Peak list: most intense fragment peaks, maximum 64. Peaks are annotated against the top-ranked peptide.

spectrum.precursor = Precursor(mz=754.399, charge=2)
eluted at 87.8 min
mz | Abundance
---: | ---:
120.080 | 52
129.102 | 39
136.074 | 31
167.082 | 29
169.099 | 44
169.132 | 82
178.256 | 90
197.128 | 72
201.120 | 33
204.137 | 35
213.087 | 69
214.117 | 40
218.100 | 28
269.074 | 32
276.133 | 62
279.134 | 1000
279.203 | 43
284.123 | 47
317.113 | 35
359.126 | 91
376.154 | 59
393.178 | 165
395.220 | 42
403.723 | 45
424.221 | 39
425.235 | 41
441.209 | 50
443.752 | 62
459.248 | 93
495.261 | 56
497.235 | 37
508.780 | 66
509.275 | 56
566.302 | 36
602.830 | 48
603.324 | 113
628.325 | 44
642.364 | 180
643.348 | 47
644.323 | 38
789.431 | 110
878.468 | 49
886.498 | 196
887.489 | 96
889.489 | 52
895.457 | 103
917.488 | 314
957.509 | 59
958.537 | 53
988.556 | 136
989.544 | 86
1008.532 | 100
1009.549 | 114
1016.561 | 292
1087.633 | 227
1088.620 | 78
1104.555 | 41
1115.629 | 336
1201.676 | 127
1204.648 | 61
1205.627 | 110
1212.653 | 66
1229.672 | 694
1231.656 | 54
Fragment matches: 279.13: y2 | 1229.67: b11 | 1115.63: b10 | 917.49: b8 | 1016.56: b9 | 1087.63: a10 | 642.36: b6 | 393.18: y3 | 1201.68: a11 | 789.43: b7 | 459.25: b8^2 | 508.78: b9^2 | 1212.65: b11-NH3 | 376.15: y3-NH3 | 889.49: a8 | 120.08: imm(F) | 395.22: b7^2 | 136.07: imm(Y)
Top candidate: RVLSGEFQVVNPY
ID confidence: 0.99
Could also be: none
Modifications: none
Molecular formula: C69H106N18O20
Calculated monoisotopic mass: 1506.7831 Da
Intensity explained: 57%
Cleavages seen: 6 of 12
Precursor neutral mass: 1506.783 Da
Order taken from the database: R1-E6, P12-Y13

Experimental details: Sample details: organism: Saccharomyces cerevisiae. The protein sample was treated with trypsin for digestion. The method of fragmentation was HCD.